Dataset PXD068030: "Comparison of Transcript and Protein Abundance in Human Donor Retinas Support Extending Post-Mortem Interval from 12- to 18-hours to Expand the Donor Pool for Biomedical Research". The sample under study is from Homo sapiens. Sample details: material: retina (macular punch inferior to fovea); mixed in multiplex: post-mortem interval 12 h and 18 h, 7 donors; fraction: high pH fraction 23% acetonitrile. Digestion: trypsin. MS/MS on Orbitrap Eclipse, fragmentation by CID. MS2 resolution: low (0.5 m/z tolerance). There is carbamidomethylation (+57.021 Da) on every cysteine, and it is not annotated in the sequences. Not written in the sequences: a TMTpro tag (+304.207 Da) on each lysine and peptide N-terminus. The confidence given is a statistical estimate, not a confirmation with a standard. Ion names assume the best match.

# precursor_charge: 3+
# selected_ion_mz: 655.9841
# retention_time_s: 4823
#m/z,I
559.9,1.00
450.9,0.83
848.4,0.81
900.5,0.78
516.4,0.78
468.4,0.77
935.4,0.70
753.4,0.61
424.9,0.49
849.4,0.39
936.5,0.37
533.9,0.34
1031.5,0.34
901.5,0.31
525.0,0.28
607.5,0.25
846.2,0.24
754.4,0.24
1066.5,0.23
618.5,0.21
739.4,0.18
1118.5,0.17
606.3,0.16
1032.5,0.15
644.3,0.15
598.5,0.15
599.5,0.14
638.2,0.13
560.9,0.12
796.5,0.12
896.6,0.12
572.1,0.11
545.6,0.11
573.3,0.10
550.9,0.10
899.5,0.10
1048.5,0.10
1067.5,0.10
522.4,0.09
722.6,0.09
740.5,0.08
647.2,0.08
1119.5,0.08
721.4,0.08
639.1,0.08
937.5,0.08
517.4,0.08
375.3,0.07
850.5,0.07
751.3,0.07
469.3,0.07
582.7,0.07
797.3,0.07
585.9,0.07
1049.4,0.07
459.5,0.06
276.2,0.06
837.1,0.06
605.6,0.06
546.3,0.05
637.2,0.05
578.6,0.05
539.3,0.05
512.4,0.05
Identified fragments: 276.2 y2, 375.3 y3, 424.9 y7^2, 450.9 b5^2, 468.4 y8^2, 516.4 b6^2, 522.4 y4, 525.0 y9-H2O^2, 533.9 y9^2, 550.9 b7-H2O^2, 559.9 b7^2, 598.5 y10-H2O^2, 606.3 b3, 607.5 y10^2, 637.2 y5, 751.3 y6, 753.4 b4, 754.4 b4+i, 796.5 b11^2, 837.1 b12-H2O^2, 846.2 b12^2, 848.4 y7, 849.4 y7+i, 896.6 b13^2, 900.5 b5, 901.5 b5+i, 935.4 y8, 936.5 y8+i, 1031.5 b6, 1032.5 b6+i, 1048.5 y9-H2O, 1066.5 y9, 1067.5 y9+i, 1118.5 b7, 1119.5 b7+i
Best candidate: N(+0.98)GEFFMSPNDFVTR
Probability: 95%
PTMs: deamidation on N1
Monoisotopic mass: 1964.9263 Da
Intensity explained: 81%
Backbone bonds with an ion: 11 of 13
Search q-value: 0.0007
Protein match: Electrogenic aspartate/glutamate antiporter SLC25A13, mitochondrial (SLC25A13, Q9UJS0)
Organism: Homo sapiens
Measured neutral mass: 1964.930 Da
Order not shown by the fragments: N1-E3